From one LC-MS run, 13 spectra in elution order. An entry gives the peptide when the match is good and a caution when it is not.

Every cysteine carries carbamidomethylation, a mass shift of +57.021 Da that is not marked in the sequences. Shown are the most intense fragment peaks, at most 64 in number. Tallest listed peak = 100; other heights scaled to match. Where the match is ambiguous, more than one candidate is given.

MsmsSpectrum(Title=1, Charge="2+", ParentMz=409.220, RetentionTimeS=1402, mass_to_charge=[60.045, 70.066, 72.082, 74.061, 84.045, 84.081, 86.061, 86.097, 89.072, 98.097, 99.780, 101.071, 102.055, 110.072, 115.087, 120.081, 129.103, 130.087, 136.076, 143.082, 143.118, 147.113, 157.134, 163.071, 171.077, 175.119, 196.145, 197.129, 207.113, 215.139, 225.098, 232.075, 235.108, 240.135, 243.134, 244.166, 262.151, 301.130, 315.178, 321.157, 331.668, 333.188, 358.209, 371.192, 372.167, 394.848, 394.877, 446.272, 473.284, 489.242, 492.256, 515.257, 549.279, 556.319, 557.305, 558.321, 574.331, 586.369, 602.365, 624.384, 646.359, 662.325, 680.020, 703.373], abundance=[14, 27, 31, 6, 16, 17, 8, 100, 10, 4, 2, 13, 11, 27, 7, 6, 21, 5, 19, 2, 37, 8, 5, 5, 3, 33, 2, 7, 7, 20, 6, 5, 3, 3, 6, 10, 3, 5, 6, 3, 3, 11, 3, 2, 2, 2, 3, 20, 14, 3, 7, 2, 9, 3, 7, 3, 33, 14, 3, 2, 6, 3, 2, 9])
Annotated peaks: -
Call: no peptide assigned
Measured neutral mass: 816.425 Da
Several fragments fit a peptide of similar m/z: LEQLASR, 2+, precursor 408.73. Ions: y1 175.119, b2 243.134, y2 262.151, y3 333.188, b3 371.192, y4 446.272, y5 574.331, y6 703.373

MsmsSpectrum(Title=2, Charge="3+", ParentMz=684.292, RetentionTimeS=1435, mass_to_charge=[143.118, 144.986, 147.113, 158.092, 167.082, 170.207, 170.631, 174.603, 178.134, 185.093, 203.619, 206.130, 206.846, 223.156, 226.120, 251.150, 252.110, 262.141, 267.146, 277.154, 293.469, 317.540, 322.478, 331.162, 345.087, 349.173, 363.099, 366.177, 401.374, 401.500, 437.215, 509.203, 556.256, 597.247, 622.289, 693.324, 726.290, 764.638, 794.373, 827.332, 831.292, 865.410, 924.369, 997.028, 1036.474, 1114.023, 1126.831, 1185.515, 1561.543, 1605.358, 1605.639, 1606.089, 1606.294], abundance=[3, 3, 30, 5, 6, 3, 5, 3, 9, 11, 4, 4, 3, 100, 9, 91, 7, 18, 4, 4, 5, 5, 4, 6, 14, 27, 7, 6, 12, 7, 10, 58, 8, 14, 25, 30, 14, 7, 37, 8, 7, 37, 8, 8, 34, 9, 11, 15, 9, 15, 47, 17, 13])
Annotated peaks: -
Call: unidentified
Measured neutral mass: 2049.854 Da

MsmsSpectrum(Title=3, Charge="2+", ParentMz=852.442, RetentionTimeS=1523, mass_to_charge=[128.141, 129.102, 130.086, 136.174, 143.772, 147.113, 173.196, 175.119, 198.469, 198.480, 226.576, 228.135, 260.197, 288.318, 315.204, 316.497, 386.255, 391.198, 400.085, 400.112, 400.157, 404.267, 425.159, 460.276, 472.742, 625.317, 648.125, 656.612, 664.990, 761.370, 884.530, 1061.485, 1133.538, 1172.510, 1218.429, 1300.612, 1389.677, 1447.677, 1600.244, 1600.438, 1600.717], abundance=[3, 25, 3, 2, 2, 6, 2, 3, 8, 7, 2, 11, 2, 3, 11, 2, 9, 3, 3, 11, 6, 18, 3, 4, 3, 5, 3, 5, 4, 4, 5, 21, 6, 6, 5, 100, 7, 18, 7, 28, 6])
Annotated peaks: -
Call: unidentified
Measured neutral mass: 1702.869 Da

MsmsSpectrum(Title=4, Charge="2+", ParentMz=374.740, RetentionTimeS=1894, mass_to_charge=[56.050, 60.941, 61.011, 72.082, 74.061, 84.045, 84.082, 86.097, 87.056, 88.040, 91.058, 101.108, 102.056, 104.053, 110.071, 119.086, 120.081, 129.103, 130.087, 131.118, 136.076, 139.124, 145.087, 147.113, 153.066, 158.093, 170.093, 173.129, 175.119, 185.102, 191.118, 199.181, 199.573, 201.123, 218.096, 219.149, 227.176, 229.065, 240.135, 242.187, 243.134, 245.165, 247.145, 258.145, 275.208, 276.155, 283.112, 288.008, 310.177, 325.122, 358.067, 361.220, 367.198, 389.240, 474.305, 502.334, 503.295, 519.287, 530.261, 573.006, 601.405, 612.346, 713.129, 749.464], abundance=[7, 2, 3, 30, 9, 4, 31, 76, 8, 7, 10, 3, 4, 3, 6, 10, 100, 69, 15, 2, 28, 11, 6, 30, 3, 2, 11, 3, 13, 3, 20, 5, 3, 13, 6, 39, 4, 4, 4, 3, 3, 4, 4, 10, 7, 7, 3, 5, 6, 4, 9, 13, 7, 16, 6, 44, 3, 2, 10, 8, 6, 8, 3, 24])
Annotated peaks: -
Call: unknown
Measured neutral mass: 747.465 Da

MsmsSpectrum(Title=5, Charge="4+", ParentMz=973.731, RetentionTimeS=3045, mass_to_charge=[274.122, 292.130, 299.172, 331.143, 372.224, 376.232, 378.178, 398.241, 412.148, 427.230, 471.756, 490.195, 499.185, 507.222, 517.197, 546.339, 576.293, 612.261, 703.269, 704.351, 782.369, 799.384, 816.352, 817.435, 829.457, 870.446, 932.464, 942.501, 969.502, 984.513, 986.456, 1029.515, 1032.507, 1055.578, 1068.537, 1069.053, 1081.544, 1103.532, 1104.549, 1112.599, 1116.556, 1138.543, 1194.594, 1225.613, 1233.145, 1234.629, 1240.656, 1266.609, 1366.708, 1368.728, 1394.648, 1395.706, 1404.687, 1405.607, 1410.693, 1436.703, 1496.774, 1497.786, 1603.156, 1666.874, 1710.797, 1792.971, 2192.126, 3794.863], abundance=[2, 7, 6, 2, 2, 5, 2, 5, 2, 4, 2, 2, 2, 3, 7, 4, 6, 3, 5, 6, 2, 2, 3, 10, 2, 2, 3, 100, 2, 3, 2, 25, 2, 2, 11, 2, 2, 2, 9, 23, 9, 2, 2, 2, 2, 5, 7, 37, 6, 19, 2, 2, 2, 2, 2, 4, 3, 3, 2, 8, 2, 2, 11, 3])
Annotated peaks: -
Call: unidentified
Measured neutral mass: 3890.895 Da

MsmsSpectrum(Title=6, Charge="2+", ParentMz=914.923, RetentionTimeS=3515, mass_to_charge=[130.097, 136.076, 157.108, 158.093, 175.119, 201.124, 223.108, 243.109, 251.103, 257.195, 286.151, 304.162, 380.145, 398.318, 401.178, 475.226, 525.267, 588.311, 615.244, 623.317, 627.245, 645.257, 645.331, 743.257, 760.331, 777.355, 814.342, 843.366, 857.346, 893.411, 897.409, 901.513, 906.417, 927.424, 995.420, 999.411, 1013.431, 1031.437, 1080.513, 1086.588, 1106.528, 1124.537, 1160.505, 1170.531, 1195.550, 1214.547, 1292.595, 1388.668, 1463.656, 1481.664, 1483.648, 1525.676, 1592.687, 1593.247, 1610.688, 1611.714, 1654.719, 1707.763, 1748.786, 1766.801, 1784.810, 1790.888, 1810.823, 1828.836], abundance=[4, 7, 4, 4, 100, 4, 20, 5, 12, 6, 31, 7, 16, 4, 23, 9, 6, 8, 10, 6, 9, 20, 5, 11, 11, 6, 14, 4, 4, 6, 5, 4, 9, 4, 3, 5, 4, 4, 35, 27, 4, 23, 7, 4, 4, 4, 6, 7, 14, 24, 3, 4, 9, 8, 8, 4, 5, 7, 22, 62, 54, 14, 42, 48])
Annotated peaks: -
Call: unknown
Measured neutral mass: 1827.831 Da

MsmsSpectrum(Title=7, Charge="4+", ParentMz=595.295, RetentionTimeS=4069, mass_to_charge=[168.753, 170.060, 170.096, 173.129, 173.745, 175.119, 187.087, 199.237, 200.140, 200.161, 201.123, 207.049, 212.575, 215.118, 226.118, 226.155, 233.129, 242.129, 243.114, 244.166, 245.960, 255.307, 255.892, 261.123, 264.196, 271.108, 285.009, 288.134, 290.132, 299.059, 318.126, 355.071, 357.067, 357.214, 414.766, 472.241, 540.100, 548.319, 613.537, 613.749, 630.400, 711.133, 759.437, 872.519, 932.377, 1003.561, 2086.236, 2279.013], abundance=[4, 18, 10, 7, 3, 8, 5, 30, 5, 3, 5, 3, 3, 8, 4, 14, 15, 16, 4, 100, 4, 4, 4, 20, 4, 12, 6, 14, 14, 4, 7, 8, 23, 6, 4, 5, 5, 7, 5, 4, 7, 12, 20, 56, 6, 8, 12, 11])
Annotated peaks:
226.155 → y2-H2O
244.166 → y2
288.134 → b2
357.214 → internal-IKD
472.241 → internal-DKLD
Call: WTPYIKDLMEDAAEDKLDPK, tentative, 60%; or other, tentative, 40%
Measured neutral mass: 2377.151 Da

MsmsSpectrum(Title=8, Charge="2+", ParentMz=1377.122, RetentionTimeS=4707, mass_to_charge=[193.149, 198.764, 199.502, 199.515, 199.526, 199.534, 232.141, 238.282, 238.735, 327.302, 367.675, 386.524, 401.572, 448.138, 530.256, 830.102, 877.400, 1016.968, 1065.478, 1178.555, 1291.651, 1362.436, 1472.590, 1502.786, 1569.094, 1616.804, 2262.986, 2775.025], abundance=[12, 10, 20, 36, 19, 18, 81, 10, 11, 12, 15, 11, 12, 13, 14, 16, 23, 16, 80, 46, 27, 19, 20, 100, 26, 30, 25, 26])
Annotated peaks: -
Call: not identified
Measured neutral mass: 2752.229 Da

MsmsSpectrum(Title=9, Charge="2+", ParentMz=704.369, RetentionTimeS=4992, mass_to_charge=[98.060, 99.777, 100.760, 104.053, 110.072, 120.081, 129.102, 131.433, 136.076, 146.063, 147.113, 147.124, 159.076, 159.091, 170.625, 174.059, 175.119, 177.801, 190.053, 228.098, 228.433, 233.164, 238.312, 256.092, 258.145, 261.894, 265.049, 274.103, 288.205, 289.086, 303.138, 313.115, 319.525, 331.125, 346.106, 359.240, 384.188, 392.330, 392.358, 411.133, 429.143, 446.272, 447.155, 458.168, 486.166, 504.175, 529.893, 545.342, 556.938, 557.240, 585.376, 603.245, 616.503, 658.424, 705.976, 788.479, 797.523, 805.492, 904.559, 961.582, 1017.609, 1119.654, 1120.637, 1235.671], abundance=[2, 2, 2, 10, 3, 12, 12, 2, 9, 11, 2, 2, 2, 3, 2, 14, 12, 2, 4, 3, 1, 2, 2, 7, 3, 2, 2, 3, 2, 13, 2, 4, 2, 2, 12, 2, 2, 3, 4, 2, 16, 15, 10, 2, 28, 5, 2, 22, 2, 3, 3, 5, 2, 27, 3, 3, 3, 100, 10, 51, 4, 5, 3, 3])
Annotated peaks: -
Call: unassigned
Measured neutral mass: 1406.723 Da

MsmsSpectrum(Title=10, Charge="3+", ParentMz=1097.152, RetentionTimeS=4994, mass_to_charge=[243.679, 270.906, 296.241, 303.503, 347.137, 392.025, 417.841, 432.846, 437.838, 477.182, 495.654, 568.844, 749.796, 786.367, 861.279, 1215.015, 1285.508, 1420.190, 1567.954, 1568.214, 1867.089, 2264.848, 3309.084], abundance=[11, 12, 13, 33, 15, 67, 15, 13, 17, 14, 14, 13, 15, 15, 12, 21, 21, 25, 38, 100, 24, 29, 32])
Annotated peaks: -
Call: not identified
Measured neutral mass: 3288.434 Da

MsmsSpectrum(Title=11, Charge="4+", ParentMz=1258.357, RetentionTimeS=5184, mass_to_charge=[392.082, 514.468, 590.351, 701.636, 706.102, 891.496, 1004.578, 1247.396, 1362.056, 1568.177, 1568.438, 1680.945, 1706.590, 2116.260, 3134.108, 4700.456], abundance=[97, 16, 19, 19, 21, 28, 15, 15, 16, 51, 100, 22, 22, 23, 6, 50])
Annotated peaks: -
Call: unidentified
Measured neutral mass: 5029.399 Da

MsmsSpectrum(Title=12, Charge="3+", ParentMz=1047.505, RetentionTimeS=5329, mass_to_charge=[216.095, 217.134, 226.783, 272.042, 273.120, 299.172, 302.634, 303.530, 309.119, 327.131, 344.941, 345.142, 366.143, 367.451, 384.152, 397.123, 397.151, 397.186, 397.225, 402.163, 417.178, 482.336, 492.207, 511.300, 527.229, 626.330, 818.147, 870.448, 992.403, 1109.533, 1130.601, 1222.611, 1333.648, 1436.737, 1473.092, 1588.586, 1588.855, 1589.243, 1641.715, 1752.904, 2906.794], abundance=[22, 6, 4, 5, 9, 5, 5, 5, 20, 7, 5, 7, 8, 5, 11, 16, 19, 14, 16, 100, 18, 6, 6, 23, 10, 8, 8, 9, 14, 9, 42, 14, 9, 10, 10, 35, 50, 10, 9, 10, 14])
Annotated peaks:
273.120 → internal-SQG
299.172 → internal-QGL
327.131 → b3-H2O
345.142 → b3
384.152 → b4-H2O
402.163 → b4
511.300 → y4
626.330 → y5
1130.601 → y9
Call: [+42.0106]-SSQGLPPGWSMGYDSITGFPFFIDHINK, tentative, 60%; or other, tentative, 40%
Measured neutral mass: 3139.493 Da

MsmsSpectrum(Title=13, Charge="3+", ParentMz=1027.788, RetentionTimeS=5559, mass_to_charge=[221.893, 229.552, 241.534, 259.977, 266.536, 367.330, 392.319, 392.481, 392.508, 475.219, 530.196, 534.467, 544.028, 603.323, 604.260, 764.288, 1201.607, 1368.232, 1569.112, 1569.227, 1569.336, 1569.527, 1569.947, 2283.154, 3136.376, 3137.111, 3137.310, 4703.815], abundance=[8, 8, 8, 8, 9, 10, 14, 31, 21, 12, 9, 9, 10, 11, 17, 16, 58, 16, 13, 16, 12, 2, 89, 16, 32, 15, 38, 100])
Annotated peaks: -
Call: none found
Measured neutral mass: 3080.342 Da

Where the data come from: The sample analysed here came from Schistosoma mansoni. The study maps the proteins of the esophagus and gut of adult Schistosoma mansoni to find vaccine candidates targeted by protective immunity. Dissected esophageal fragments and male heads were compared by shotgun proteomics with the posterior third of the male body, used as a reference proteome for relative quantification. Cleavage enzyme: trypsin.